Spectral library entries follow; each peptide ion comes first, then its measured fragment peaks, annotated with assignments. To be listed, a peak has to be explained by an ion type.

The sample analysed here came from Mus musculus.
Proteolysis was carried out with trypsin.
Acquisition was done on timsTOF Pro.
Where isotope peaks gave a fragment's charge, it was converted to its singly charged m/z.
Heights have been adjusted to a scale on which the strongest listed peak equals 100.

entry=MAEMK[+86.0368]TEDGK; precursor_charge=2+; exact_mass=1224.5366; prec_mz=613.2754
mz           Abund        ion
======================================
332.13       4            b3+
438.71       3            y7-H2O++
503.23       2            y8-H2O++
549.25       9            y5+
677.30       4            b5+
763.38       7            y6+
894.42       19           y7+
1023.47      16           y8+
1094.50      2            y9+
1225.55      100          prec+
Assignment confidence: strong, 90%

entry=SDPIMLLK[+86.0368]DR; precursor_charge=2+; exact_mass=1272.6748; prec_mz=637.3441
mz           Abund        ion
======================================
290.15       2            y2+
300.12       4            b3+
342.18       2            PIM internal
385.21       3            a4+
413.20       7            b4+
455.27       1            PIML internal
504.28       11           y3+
544.24       9            b5+
568.35       1            PIMLL internal
617.36       23           y4+
639.32       2            b6-H2O+
657.33       11           b6+
730.45       27           y5+
770.41       3            b7+
861.49       46           y6+
974.57       8            y7+
1071.63      100          y8+
1186.65      3            y9+
Assignment confidence: strong, 90%

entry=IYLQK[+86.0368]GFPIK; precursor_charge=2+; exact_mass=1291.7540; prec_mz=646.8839
mz           Abund        ion
======================================
249.16       5            a2+
277.15       7            b2+
340.22       3            y3-NH3+
357.25       16           y3+
390.24       5            b3+
504.32       9            y4+
561.34       20           y5+
775.47       19           y6+
903.53       11           y7+
936.53       6            b7+
1016.62      40           y8+
1179.67      22           y9+
1292.76      100          prec+
Assignment confidence: strong, 90%

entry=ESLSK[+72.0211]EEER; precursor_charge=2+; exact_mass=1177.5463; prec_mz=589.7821
mz           Abund        ion
======================================
217.08       2            b2+
304.16       2            y2+
312.16       4            b3-H2O+
433.20       3            y3+
481.74       2            y7++
546.24       2            SK[+72.0211]EE internal
562.25       39           y4+
762.36       20           y5+
831.38       4            y6-H2O+
849.40       46           y6+
962.48       12           y7+
1049.51      8            y8+
1178.56      100          prec+
Assignment confidence: strong, 90%